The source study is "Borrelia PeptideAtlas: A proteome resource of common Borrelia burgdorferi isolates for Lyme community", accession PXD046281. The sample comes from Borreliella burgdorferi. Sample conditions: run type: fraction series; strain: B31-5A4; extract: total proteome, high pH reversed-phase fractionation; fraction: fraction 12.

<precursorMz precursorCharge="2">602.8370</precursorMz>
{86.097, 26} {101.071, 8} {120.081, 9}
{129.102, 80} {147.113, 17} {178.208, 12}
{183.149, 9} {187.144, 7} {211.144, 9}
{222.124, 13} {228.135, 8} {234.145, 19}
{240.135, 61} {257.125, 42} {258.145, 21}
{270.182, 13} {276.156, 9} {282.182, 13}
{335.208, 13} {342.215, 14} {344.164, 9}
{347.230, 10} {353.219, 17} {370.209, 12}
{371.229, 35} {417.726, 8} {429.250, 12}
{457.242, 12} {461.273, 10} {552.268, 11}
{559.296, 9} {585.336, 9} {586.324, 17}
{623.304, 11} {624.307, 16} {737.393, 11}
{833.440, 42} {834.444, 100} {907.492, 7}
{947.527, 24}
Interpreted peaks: none
Top candidate: unassigned